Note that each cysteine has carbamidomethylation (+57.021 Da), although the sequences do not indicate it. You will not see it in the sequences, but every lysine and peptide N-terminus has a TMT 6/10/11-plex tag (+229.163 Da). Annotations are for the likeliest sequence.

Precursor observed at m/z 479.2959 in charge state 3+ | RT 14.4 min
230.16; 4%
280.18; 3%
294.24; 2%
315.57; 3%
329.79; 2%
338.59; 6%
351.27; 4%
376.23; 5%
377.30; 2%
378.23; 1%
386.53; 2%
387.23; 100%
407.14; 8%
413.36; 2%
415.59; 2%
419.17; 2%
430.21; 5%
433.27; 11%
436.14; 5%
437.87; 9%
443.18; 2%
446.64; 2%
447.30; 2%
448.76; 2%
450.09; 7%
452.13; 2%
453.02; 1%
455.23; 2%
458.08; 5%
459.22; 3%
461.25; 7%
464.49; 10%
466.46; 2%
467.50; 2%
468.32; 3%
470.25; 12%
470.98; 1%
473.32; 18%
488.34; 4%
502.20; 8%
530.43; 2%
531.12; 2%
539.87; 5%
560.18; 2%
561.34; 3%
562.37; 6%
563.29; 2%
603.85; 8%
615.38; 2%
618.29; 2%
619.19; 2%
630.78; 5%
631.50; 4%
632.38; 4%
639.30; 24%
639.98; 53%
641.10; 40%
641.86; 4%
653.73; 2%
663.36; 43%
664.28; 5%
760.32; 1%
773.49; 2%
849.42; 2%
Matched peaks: 376.23: y1 +K, 433.27: y2 +G, 562.37: y3 +E, 663.36: y4 +T, 773.49: b3 +KAD, 387.23: b3++, 437.87: b4++ +T, 473.32: p-H2O+++, 563.29: y3 isotope, 664.28: y4 isotope
Putative IDs:
- KADTEGK	near certain, 99%
Molecular formula: C54[13C]12H113N12[15N]3O19; Calculated mass: 1434.8651 Da; Precursor mass error: +0.6 ppm; Backbone bonds with an ion: 4 of 6; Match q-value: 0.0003; Protein match: Mediator of RNA polymerase II transcription subunit 1 (MED1, Q15648); Position in protein: 1014-1020; Measured neutral mass: 1434.866 Da

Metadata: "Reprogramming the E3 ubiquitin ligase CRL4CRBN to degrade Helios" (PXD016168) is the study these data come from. This one is from Homo sapiens. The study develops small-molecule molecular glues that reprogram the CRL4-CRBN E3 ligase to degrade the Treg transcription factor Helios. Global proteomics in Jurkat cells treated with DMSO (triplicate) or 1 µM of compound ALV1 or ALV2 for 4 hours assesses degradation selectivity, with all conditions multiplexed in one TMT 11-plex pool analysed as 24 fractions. Experimental condition: run type: fraction series; strain: Jurkat; material: cells; health: T-cell acute lymphoblastic leukemia cell line; time: 4 hours; tmt channels: vehicle (DMSO) x3, ALV1 1 µM, ALV2 1 µM; fraction: 6. Protease used: trypsin. Instrument and fragmentation method: Orbitrap Fusion Lumos, CID. Expect fragment mass errors of up to 0.5 m/z.